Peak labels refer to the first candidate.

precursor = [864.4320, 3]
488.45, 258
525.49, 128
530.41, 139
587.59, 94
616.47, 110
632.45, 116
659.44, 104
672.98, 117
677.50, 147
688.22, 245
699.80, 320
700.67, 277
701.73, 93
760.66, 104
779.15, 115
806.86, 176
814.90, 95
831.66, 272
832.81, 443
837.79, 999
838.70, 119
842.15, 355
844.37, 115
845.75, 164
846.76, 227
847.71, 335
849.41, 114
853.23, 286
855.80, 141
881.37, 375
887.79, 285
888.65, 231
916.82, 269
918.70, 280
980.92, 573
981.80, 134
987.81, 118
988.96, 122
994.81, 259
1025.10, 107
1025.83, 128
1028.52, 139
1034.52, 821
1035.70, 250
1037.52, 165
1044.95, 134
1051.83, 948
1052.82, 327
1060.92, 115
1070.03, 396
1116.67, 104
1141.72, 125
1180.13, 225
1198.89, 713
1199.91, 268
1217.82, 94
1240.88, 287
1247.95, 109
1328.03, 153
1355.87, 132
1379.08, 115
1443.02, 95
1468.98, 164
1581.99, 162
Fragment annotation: 530.41 = y5 | 632.45 = b5 | 688.22 = y12++ | 760.66 = b6 | 831.66 = b7 | 837.79 = y15++ | 853.23 = b15++ | 881.37 = y16++ | 887.79 = y8 | 916.82 = y17++ | 918.70 = b8 | 980.92 = y18++ | 1034.52 = y9 | 1035.70 = y9 M+1 | 1037.52 = y19++ | 1217.82 = b11
Assignment: EEFLIQASPSDPENFPFIVLGNK
Assignment confidence: 0.75

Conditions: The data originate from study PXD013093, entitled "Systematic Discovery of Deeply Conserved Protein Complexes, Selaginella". Species sampled: Selaginella moellendorffii. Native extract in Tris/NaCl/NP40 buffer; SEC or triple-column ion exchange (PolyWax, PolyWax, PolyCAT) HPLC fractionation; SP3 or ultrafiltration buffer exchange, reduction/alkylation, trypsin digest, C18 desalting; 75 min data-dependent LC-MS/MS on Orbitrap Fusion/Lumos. The digesting enzyme was trypsin. These spectra were measured on Orbitrap Fusion Lumos. Low-resolution MS/MS; allow 0.5 m/z on fragment masses.